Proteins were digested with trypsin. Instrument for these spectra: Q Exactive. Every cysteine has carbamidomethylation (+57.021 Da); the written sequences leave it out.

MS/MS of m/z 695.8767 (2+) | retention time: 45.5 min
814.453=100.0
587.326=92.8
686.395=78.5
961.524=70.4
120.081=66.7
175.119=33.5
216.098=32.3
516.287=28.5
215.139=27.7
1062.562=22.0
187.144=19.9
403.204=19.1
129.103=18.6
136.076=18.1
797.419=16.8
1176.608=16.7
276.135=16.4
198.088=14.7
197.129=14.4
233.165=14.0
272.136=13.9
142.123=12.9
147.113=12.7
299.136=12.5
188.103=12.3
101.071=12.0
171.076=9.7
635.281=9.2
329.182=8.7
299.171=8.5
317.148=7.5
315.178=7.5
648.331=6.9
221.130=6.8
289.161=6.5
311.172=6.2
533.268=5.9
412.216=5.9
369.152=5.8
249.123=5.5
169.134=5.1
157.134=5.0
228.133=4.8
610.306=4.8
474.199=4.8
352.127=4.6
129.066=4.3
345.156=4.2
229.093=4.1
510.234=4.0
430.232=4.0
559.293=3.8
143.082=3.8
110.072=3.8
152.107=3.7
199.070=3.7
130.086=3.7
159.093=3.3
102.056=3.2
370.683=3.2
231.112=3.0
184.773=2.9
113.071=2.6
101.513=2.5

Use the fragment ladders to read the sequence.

From precursor m/z 695.8767 and charge 2+, the neutral mass comes to 1389.739 Da.

We read the y series from the C-terminus, starting from water plus a proton (19.018):
y1 175.119: +156.101 = R
y2 289.161: +114.042 = N
y3 403.204: +114.043 = N
y4 516.287: +113.083 = L/I
y5 587.326: +71.039 = A
y6 686.395: +99.069 = V
y7 814.453: +128.058 = Q
y8 961.524: +147.071 = F
y9 1062.562: +101.038 = T
y10 1176.608: +114.046 = N
Gap from the last y ion to MH+: 214.14 = possibly L/I + T (order not shown)

b-ion ladder, read starting at the N-terminus, from a single proton (1.007):
b2 215.139: +214.132 = possibly L/I + T (order not shown)
b3 329.182: +114.043 = N
b4 430.232: +101.050 = T

Partial sequence: (214.132 Da)NTFQVALNNR. Read L as L or I.

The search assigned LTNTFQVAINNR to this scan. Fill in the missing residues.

214.132 Da is LT, whose residues add up to 214.132.
Peptide mass: 1389.736 Da (calculated).

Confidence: confident
Matched peaks: 175.12 y1, 289.16 y2, 403.20 y3, 516.29 y4, 587.33 y5, 686.40 y6, 814.45 y7, 961.52 y8, 1062.56 y9, 1176.61 y10, 215.14 b2, 329.18 b3, 430.23 b4, 272.14 y2-NH3, 797.42 y7-NH3, 197.13 b2-H2O, 311.17 b3-H2O, 412.22 b4-H2O, 559.29 b5-H2O, 187.14 a2, 188.10 int. TN-CO, 198.09 int. TN-H2O, 216.10 int. TN, 221.13 int. TF-CO, 228.13 int. QV, 229.09 int. NN, 231.11 int. TF-H2O, 249.12 int. TF, 276.14 int. FQ, 299.14 int. TNT-H2O, 299.17 int. QVA, 317.15 int. TNT, 101.07 imm Q, 120.08 imm F